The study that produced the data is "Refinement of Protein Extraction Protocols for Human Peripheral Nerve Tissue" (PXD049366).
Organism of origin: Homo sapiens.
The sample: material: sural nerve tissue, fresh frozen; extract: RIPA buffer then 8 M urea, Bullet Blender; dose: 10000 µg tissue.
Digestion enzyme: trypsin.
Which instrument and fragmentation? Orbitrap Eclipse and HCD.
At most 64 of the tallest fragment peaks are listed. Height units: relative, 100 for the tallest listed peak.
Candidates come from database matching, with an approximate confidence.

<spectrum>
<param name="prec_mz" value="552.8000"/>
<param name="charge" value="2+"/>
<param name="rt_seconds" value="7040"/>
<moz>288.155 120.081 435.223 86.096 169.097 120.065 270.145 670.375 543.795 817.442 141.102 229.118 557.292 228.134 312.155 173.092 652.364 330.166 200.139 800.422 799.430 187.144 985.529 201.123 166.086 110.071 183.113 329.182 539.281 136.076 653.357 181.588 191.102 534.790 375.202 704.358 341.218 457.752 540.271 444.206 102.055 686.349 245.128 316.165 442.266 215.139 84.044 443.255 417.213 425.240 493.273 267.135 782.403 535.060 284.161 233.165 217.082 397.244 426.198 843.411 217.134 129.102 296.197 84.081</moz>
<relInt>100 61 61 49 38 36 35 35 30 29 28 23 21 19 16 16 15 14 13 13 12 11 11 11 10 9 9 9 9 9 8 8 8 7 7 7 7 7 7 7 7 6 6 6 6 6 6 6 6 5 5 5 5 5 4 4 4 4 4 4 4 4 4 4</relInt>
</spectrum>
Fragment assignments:
120.065: y1+
191.102: y2+
288.155: y3+
435.223: y4+
229.118: b2+
330.166: b3+
557.292: b5+
670.375: b6+
817.442: b7+
985.529: b9+
102.055: y1-H2O+
173.092: y2-H2O+
270.145: y3-H2O+
417.213: y4-H2O+
312.155: b3-H2O+
425.240: b4-H2O+
539.281: b5-H2O+
540.271: b5-NH3+
652.364: b6-H2O+
653.357: b6-NH3+
799.430: b7-H2O+
800.422: b7-NH3+
201.123: a2+
543.795: prec-H2O++
141.102: PA-CO internal
169.097: PA internal
187.144: TI-CO internal
200.139: IN-CO internal
215.139: TI internal
217.082: DT internal
217.134: FP-CO internal
228.134: IN internal
245.128: FP internal
316.165: FPA internal
329.182: TIN internal
341.218: INL internal
375.202: NLF internal
442.266: TINL internal
444.206: DTIN internal
86.096: immonium L/I
120.081: immonium F
Best candidate: IDTINLFPAT
Estimated probability: 0.99
Molecular formula: C51H81N11O16
Matched intensity: 85%
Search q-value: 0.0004
Protein match: Ceruloplasmin (CP, P00450)
Residues: 311-320
Measured neutral mass: 1103.585 Da
Cleavage: one end was not made by the enzyme
Residues whose order the peaks leave open: I1-D2, I4-N5